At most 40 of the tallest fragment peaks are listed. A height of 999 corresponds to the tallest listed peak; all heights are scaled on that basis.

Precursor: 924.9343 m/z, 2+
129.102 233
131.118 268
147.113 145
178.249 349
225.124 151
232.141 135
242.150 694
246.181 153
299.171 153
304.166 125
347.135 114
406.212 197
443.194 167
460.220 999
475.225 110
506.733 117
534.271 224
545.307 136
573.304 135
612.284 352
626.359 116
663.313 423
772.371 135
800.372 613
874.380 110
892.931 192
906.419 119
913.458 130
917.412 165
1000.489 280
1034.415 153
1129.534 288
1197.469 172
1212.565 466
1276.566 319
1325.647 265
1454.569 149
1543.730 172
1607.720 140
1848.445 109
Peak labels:
460.220	b3
242.150	b2
800.372	y6
1212.565	y10-CH4SO
663.313	y5
1276.566	y10
1129.534	y9
1000.489	y8
1325.647	y11-CH4SO
129.102	y1-H2O
534.271	y4
406.212	y3
892.931	precursor-CH4SO++
1543.730	y12-CH4SO
443.194	b3-NH3
246.181	y2
225.124	b2-NH3
147.113	y1
1607.720	y12
545.307	a4
573.304	b4
913.458	y7
347.135	internal QW(+31.99)
Best hit: LQW(+31.99)IM(+15.99)ESIHEQC(+57.02)VK
Certainty: probable
PTMs: dioxidation on W3, oxidation on M5 and carbamidomethylation on C12
Molecular formula: C79H125N21O26S2
Monoisotopic mass: 1847.8546 Da
Share of listed intensity explained: 70%
Backbone bonds with an ion: 12 of 13
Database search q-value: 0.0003
Residues whose order the peaks leave open: L1-Q2

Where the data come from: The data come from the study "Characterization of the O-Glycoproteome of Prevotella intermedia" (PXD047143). The analysed material came from Prevotella intermedia ATCC 25611 = DSM 20706. Experimental condition: strain: ATCC 25611. Digestion: trypsin. MS used: Orbitrap Fusion Lumos.